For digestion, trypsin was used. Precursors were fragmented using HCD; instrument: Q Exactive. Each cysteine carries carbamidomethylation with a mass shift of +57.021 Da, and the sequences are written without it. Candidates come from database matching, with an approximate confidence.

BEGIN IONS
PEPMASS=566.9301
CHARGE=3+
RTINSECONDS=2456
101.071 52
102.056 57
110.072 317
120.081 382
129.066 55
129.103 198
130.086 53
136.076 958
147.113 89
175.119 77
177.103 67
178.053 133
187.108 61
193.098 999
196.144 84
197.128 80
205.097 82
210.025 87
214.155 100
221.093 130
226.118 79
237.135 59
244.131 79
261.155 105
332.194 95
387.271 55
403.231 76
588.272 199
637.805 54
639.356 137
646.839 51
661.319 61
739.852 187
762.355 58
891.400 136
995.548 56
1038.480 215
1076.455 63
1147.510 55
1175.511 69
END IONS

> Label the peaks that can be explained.
147.113,y1 +K
261.155,y2 +N
332.194,y3 +A
403.231,y4 +A
762.355,y7 +TEE
891.400,y8 +E
588.272,y10++ +HF
637.805,y11++ +V
739.852,y13++ +GF
221.093,b2 +GY
661.319,b6
1038.480,b9 +FET
129.103,y1-H2O
130.086,y1-NH3
244.131,y2-NH3
193.098,a2
177.103,internal GF-CO
205.097,internal GF
237.135,internal VH
102.056,E immonium
110.072,H immonium
120.081,F immonium
136.076,Y immonium

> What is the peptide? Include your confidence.
GYGFVHFETEEAANK (confidence 99%)

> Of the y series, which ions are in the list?
y1, y2, y3, y4, y7, y8, y10, y11 and y13.

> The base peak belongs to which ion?
The peak at m/z 193.098 belongs to a2, i.e. the first 2 residues (GY), charge 1+, minus CO.

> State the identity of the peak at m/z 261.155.
That peak, m/z 261.155, is y2: the last 2 residues (NK), charge 1+.

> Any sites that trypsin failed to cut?
No missed sites.